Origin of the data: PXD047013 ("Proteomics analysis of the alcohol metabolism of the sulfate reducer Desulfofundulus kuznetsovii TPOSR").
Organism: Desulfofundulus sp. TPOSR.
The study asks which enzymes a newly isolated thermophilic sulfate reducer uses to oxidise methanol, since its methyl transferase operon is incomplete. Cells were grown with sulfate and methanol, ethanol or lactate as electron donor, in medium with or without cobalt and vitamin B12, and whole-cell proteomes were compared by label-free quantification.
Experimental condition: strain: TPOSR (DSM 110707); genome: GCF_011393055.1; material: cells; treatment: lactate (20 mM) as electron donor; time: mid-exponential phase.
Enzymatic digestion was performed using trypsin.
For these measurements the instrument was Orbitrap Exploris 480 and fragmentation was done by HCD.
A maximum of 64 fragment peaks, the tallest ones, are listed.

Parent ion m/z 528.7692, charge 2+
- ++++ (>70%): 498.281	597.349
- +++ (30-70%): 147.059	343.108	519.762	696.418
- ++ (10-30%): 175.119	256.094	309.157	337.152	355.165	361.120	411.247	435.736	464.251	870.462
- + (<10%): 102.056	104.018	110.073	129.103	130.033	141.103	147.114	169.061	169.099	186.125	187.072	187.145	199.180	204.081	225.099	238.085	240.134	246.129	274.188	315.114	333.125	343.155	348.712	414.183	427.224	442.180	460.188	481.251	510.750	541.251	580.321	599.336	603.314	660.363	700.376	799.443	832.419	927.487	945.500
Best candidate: EGC[Propionamide]VVSHVR (99%)
Modifications: propionamide on C3
Chemical formula: C43H73N15O14S
Error: +5.3 ppm
Cleavages seen: 8 of 8
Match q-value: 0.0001
Protein: Indolepyruvate ferredoxin oxidoreductase beta subunit (SAMN02745219_00226, A0A1M6API0)
Location: 45-53
Neutral mass: 1055.524 Da
Stretches of unproven order: none
Fragment annotation:
102.056 a1
110.073 H immonium
169.061 b2-18
175.119 y1
187.072 b2
225.099 internal-SH
274.188 y2
333.125 a3
343.108 b3-18
348.712 y6^2
361.120 b3
411.247 y3
427.224 y7-17^2
435.736 y7^2
442.180 b4-18
460.188 b4
464.251 y8^2
481.251 y4-17
498.281 y4
519.762 p-18^2
541.251 b5-18
580.321 y5-17
597.349 y5
696.418 y6
870.462 y7
927.487 y8